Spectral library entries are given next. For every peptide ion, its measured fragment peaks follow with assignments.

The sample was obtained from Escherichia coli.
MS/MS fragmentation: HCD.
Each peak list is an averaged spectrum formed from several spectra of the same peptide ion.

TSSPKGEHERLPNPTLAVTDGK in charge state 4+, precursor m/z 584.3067
161.093 14 a2
171.077 7 b2-H2O
171.114 16 AV internal
175.120 9
185.129 9 LA internal
186.125 6 y2-H2O
189.088 10 b2
199.182 14
204.136 37 y2
217.118 6
217.138 10
226.156 7 PK internal
314.172 10
319.163 13 y3
420.212 30 y4
451.254 8 y9^2
475.765 8
478.579 18 b13^3
484.782 20
492.776 10
500.251 14
502.579 6
506.773 19
519.281 24 y5
529.278 10
529.610 12
535.278 6
538.610 23
552.303 23
556.957 8
575.295 6
577.960 6
578.292 12
579.810 16 parent-H2O^4
580.056 7 parent-NH3^4
590.319 49 y6
603.839 6
611.814 7 b11^2
623.323 10
649.320 6
663.335 7
681.365 6
687.038 7 y19^3
703.403 48 y7
708.359 8 b13-H2O^2
708.856 8 b13-NH3^2
710.372 6
711.393 10
713.362 7
716.049 9 y20^3
717.364 100 b13^2
745.058 6 y21^3
753.370 17
762.387 32
784.885 18
794.402 7
804.448 9 y8
807.411 19 b15-H2O^2
816.417 15 b15^2
820.402 14
875.477 10
901.488 6
908.466 7 b17^2
950.509 8
P(correct): 99%

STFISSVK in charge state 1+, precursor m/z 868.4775
86.097 23 imm(L/I)
97.368 25
120.081 89 imm(F)
129.102 18 y1-H2O
147.113 38 y1
233.165 12
246.182 17 y2
318.145 100
330.181 6
333.213 42 y3
336.155 83 b3
420.244 80 y4
449.240 26 b4
474.197 10
533.327 16 y5
587.281 16
P(correct): 99%

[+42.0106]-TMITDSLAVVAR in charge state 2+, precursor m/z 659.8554
101.071 5
102.055 4
103.497 2
103.503 2
104.053 66 imm(M)
110.072 27
120.081 47
129.102 19
130.086 7
136.076 28
143.118 3 AV-CO internal
147.113 15
155.081 7
158.092 9 y1-NH3
159.092 9
171.112 3 AV internal
173.129 5 SL-CO internal
175.120 38 y1
183.112 3 SL-H2O internal
185.128 3 LA internal
187.143 4 IT-CO internal
197.129 7 IT-H2O internal
199.180 13
201.124 7 SL internal
211.145 3
215.139 16 IT internal
217.137 18
228.134 3
243.133 4
246.156 13 y2
257.095 74 b2-H2O
268.164 3
275.105 24 b2
288.203 20
300.158 3
305.112 4
345.225 18 y3
346.178 4 MIT internal
360.195 7 a3
376.151 3
388.190 20 b3
444.292 14 y4
497.729 18
515.330 25 y5
533.247 11
628.414 9 y6
715.448 44 y7
766.365 15
830.476 33 y8
913.516 4 y9-H2O
931.519 100 y9
1044.600 17 y10
P(correct): 99%

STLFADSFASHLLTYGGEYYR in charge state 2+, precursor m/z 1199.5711
110.072 27 imm(H)
120.081 14 imm(F)
133.336 23
175.119 37 y1
284.161 68 b3-H2O
302.171 32 b3
303.424 73
338.181 14 y2
501.246 25 y3
687.307 20 y5
722.333 14 b7
744.332 76 y6
882.425 45 y15^2
907.394 61 y7
940.437 31 b9
975.453 21 y17^2
1008.441 100 y8
1048.986 33 y18^2
1106.033 28
1121.527 97 y9
1146.523 22 b11-H2O
1164.534 31 b11
1168.093 26
1182.561 22
1191.070 89
1234.611 66 y10
1277.614 42 b12
1371.666 52 y11
1390.696 35 b13
1458.696 63 y12
1529.735 46 y13
P(correct): 99%

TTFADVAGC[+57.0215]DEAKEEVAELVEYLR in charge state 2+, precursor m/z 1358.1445
200.139 6 AK internal
203.102 14 b2
211.144 11
228.134 6 VAG internal
288.203 21 y2
294.182 15
332.160 42 b3-H2O
334.140 55 FAD internal
350.171 16 b3
421.208 18 b4
435.186 5 TFAD internal
451.266 51 y3
518.222 21 b5-H2O
536.235 77 b5
580.308 78 y4
599.280 10
617.293 35 b6-H2O
635.303 37 b6
664.402 10
679.379 51 y5
688.327 19 b7-H2O
706.339 18 b7
792.464 54 y6
921.500 39 y7
992.544 80 y8
994.533 12
1005.481 22 y17^2
1040.996 22 y18^2
1090.531 34 y19^2
1091.579 48
1092.604 10
1148.042 12 y20^2
1183.564 13 y21^2
1220.656 48 y10
1257.098 13 y22^2
1326.696 19
1336.632 12
1340.641 8
1345.655 11
1349.136 18 parent-H2O^2
1349.663 100
1350.126 24
1350.683 53
1433.700 20
1477.791 58 y12
1548.821 51 y13
1579.755 18
1677.862 32 y14
1679.830 8
1723.745 9 b16
1792.893 24 y15
1794.828 8
1952.917 10 y16
1953.911 19 y16+i
2009.949 94 y17
2030.006 19
2080.987 77 y18
P(correct): 99%

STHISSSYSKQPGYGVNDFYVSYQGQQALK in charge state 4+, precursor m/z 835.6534
101.071 8 imm(Q)
120.081 41 imm(F)
129.102 10 y1-H2O
130.086 10 y1-NH3
136.076 100 imm(Y)
147.113 19 y1
223.108 13
230.078 6 ND internal
235.145 6
260.198 10 y2
292.130 7 YQ internal
326.147 22 b3
331.235 10 y3
332.162 7
377.145 5 NDF internal
377.715 4
386.720 4 y7^2
439.231 19 b4
459.294 9 y4
468.252 7 y8^2
474.237 5 PGYGV internal
496.217 5
526.263 7 b5
587.354 5 y5
594.788 5 b11-H2O^2
595.287 7 b6-H2O
603.792 9 b11^2
636.964 8 b18^3
644.375 54 y6
682.319 6 b7-H2O
700.329 5 b7
703.306 15
755.408 17 y7-NH3
762.361 11 b14^2
763.354 6
772.434 32 y7
790.871 9 b15^2
791.374 10 b15^2+i
822.388 4 y14-NH3^2
840.407 14 b16^2
845.382 8 b8-H2O
863.394 7 b8
897.430 7 b17^2
935.496 29 y8
946.438 6 b18-NH3^2
950.426 9 b9
954.943 41 b18^2
1005.499 10 y27^3
1014.477 11
1019.474 7 b19-H2O^2
1019.969 10 b19-NH3^2
1022.528 74 y9
1028.477 40 b19^2
1078.519 11 b10
1096.009 6
1101.505 7 b20-NH3^2
1110.012 20 b20^2
1121.597 26 y10
1159.548 6 b21^2
1188.572 7 b11-H2O
1194.059 7 b22-H2O^2
1203.562 5
1206.578 15 b11
1284.660 9 y11
P(correct): 99%